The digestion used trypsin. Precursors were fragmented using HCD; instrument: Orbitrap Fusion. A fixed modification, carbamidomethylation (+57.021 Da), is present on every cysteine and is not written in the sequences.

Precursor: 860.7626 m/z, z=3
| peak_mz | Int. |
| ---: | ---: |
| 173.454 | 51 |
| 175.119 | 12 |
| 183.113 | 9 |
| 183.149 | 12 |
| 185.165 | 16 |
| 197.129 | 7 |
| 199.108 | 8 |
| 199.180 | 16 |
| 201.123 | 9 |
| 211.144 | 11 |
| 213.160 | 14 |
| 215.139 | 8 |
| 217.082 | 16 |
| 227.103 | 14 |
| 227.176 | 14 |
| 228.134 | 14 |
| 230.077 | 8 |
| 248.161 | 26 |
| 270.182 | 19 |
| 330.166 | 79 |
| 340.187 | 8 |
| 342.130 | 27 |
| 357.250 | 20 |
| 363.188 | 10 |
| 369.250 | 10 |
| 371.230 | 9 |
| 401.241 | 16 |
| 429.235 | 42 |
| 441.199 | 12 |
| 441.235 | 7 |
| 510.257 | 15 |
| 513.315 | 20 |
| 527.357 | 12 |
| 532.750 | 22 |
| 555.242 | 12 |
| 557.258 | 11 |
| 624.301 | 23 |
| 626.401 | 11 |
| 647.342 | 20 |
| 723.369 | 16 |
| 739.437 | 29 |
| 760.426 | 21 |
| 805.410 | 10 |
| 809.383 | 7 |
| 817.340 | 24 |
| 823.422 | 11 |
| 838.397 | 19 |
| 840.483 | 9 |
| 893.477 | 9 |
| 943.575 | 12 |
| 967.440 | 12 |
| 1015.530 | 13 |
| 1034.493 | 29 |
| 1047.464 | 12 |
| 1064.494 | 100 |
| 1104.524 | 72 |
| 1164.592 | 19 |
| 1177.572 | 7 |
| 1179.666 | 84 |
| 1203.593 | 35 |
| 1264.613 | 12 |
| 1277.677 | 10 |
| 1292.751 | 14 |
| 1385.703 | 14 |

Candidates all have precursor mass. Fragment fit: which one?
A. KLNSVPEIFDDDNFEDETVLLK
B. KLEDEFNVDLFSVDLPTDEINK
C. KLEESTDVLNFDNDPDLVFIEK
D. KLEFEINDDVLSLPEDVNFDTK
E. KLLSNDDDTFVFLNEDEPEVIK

D, KLEFEINDDVLSLPEDVNFDTK. Totals of matched b and y ions: 1 for A, 2 for B, 2 for C, 16 for D and 0 for E.

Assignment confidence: very high
Annotated peaks: 1064.494 y9 | 1104.524 b9 | 1203.593 b10 | 342.130 int PED | 248.161 y2 | 624.301 y5 | 532.750 y9++ | 760.426 b6 | 647.342 b5 | 838.397 y7 | 723.369 y6 | 510.257 y4 | 1385.703 b12-H2O | 1047.464 y9-NH3 | 967.440 y8 | 441.199 int PEDV | 1264.613 y11 | 555.242 int PEDVN | 363.188 y3 | 371.230 b3 | 340.187 int LPE | 1177.572 y10